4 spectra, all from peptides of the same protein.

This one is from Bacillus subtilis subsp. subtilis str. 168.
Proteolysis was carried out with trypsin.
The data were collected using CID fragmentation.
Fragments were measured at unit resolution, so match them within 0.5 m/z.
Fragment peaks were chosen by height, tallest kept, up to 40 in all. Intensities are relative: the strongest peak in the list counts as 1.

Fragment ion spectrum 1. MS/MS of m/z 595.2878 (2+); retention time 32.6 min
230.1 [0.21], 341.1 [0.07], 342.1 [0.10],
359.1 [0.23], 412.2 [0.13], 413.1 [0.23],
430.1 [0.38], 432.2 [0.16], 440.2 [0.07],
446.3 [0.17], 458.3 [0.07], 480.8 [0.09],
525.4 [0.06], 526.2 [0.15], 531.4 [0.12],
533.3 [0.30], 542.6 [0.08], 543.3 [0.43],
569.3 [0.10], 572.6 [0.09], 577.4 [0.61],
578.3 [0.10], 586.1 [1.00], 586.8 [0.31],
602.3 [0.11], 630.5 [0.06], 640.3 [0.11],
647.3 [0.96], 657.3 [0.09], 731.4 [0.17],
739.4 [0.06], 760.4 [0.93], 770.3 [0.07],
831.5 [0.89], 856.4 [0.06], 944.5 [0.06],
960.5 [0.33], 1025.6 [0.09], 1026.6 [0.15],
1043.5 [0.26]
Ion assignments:
446.3 y4
533.3 y5
647.3 y6
760.4 y7
831.5 y8
960.5 y9
480.8 y9^2+
230.1 b2
359.1 b3
430.1 b4
543.3 b5
657.3 b6
944.5 b9
1043.5 b10
630.5 y6-NH3
341.1 b3-H2O
342.1 b3-NH3
412.2 b4-H2O
413.1 b4-NH3
525.4 b5-H2O
526.2 b5-NH3
640.3 b6-NH3
856.4 b8-NH3
586.1 parent-H2O^2+
Best candidate: DNEALNSEAVK - very strong

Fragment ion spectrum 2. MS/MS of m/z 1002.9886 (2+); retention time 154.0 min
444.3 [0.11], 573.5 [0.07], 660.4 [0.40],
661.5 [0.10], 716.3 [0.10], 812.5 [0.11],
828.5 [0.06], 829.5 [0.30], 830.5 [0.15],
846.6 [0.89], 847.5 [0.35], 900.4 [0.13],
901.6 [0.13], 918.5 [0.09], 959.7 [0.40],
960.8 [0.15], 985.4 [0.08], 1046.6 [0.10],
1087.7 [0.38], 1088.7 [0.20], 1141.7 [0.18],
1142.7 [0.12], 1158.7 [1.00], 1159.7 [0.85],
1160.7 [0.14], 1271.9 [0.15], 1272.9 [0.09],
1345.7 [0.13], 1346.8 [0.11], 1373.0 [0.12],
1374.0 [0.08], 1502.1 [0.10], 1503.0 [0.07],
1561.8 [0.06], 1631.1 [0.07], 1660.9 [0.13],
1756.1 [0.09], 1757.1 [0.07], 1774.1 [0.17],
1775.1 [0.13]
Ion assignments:
444.3 y4
573.5 y5
660.4 y6
846.6 y7
959.7 y8
1087.7 y9
1158.7 y10
1271.9 y11
1373.0 y12
1502.1 y13
1631.1 y14
918.5 b8
1046.6 b9
1345.7 b11
1561.8 b13
1660.9 b14
1774.1 b15
828.5 y7-H2O
716.3 b6-H2O
900.4 b8-H2O
901.6 b8-NH3
1756.1 b15-H2O
829.5 b7-H2O or y7-NH3
1141.7 b10-H2O or y10-NH3
661.5 y6 iso1
960.8 y8 iso1
1088.7 y9 iso1
1272.9 y11 iso1
1346.8 b11 iso1
1374.0 y12 iso1
1503.0 y13 iso1
1775.1 b15 iso1
Best candidate: NEMEETIAQIWSEVLGR - very strong

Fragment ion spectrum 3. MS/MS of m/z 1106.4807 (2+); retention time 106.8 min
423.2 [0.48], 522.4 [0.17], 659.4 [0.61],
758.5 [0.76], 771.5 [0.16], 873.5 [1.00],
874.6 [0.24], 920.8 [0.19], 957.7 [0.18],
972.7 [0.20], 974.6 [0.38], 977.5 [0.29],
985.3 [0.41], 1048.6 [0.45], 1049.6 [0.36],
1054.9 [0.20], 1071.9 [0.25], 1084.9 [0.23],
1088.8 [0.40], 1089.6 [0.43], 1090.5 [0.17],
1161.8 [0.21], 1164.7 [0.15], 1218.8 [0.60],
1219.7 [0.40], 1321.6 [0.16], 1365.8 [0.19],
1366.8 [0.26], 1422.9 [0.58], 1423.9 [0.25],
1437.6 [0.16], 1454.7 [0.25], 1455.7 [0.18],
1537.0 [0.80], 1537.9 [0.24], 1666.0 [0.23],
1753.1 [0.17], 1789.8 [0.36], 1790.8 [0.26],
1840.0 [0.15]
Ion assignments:
423.2 y3
522.4 y4
659.4 y5
758.5 y6
873.5 y7
972.7 y8
1218.8 y10
1365.8 y11
1422.9 y12
1537.0 y13
1666.0 y14
1753.1 y15
1840.0 y16
920.8 y16^2+
985.3 y17^2+
1454.7 b13
1789.8 b16
977.5 b9-NH3
1321.6 b12-H2O
1437.6 b13-NH3
874.6 y7 iso1
1219.7 y10 iso1
1423.9 y12 iso1
1455.7 b13 iso1
1537.9 y13 iso1
1790.8 b16 iso1
Best candidate: NEESSENGFDMVDVHVFEK - very strong

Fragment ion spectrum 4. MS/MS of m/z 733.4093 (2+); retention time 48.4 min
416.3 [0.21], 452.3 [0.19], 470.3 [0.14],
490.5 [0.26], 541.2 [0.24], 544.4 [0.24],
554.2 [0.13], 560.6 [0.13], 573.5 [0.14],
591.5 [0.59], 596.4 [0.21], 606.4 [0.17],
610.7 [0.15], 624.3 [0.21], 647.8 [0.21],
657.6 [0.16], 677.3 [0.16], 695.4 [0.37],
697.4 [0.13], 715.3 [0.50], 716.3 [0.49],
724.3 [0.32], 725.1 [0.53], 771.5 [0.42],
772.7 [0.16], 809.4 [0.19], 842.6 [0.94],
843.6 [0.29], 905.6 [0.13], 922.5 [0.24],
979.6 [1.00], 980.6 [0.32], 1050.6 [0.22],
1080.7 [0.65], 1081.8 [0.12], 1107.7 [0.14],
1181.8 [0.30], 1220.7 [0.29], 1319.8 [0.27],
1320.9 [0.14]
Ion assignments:
416.3 y4
544.4 y5
657.6 y6
771.5 y7
842.6 y8
979.6 y9
490.5 y9^2+
1080.7 y10
541.2 y10^2+
1181.8 y11
591.5 y11^2+
624.3 b6
695.4 b7
809.4 b8
922.5 b9
1050.6 b10
1107.7 b11
1220.7 b12
1319.8 b13
470.3 b5-NH3
606.4 b6-H2O
905.6 b9-NH3
596.4 a6
724.3 parent-H2O^2+
772.7 y7 iso1
843.6 y8 iso1
980.6 y9 iso1
1081.8 y10 iso1
1320.9 b13 iso1
Best candidate: GNITTHANIQGLVK - very strong

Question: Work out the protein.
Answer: Surfactin synthase subunit 3 (srfAC, Q08787).

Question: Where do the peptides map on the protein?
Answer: NEESSENGFDMVDVHVFEK (365-383), GNITTHANIQGLVK (624-637), NEMEETIAQIWSEVLGR (971-987), DNEALNSEAVK (1175-1185).

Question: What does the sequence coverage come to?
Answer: Coverage by residue: 61 of 1275 (5%).